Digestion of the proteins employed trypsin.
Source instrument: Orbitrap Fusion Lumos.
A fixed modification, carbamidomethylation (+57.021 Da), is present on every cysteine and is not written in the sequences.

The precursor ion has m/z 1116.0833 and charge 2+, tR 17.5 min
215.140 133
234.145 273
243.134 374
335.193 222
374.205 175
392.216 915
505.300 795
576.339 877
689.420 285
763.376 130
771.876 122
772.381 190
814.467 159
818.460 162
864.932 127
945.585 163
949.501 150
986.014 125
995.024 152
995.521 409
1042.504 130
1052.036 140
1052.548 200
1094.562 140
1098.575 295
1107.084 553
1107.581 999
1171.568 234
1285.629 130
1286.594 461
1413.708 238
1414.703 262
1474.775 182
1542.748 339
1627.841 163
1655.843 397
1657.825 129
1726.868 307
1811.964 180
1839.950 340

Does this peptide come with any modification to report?
Yes. Modification entry: deamidation on N11.

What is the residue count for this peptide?
It has 20 residues.

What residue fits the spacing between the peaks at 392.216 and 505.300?
The difference is 113.084, which corresponds to leucine or isoleucine (L/I), residue mass 113.084.

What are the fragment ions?
a2 (215.140) | y2 (234.145) | b2 (243.134) | y3 (335.193) | y4-H2O (374.205) | y4 (392.216) | y5 (505.300) | y6 (576.339) | y7 (689.420) | b13 2+ (771.876) | b13 2+ M+1 (772.381) | y9 (945.585) | y18-H2O 2+ (986.014) | y18 2+ (995.024) | b9 (1042.504) | precursor-H2O 2+ (1107.084) | precursor-NH3 2+ (1107.581) | b10 (1171.568) | b11 (1286.594) | b12 (1414.703) | y13 (1474.775) | b13 (1542.748) | a14 (1627.841) | b14 (1655.843) | b15 (1726.868) | a16 (1811.964) | b16 (1839.950)

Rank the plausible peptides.
LEVQATDREEN[+0.9840]KQIALGTSK [85%]; alternatively LEVQATDREENKQ[+0.9840]IALGTSK [15%]
The peaks do not settle the modification site.

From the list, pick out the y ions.
y2, y3, y4, y5, y6, y7, y9, y13 and y18.